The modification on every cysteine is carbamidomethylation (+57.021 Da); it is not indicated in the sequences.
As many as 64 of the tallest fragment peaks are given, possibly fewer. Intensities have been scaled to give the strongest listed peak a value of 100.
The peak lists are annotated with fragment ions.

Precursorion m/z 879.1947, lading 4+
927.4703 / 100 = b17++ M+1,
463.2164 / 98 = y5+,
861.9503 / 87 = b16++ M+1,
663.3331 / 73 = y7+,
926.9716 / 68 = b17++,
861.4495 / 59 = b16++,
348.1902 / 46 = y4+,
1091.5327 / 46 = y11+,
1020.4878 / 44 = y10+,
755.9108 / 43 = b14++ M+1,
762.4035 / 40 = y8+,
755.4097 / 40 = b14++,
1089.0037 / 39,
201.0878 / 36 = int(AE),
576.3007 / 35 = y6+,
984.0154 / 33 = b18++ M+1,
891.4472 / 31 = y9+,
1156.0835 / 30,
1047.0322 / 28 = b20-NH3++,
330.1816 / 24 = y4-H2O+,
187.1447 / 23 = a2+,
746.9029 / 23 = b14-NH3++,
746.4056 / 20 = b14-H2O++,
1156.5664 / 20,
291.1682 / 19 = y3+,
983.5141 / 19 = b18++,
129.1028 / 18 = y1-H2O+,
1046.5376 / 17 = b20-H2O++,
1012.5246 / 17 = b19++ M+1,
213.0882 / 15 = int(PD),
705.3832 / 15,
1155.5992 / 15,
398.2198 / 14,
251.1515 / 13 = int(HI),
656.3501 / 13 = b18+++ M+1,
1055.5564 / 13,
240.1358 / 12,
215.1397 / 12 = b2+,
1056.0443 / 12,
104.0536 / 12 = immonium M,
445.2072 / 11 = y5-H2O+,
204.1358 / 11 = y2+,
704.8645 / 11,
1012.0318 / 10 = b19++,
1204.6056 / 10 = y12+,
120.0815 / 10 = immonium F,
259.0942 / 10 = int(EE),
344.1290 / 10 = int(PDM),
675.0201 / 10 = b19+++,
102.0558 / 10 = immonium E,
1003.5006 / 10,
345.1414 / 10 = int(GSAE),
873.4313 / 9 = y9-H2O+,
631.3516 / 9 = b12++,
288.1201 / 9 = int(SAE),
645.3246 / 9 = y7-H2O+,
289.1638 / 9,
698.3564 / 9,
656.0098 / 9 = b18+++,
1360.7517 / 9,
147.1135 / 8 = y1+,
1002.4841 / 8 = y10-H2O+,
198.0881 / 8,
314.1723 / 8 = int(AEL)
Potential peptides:
* TIGTKPVAHIDQFTPDMLGSAELAEEVSLN(deam)GSGK: 99%
Formula: C152H245N39O54S | Calculated mass: 3512.7345 Da | Precursor mass error: +4.3 ppm | Explained intensity: 86% | Backbone bonds with an ion: 19 of 33 | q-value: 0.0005 | From protein: T-complex protein 1 subunit delta (Cct4, Q7TPB1) | Species: Rattus norvegicus | Precursor neutral mass: 3512.750 Da | Residues the ladder does not order: T1-I2, G3-Q12, F13-T14, P15-D16, S20-E22

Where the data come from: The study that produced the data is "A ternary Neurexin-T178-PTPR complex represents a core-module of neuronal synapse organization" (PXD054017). Species in the dataset: Mus musculus and Rattus norvegicus. For digestion, trypsin was used. These are HCD spectra.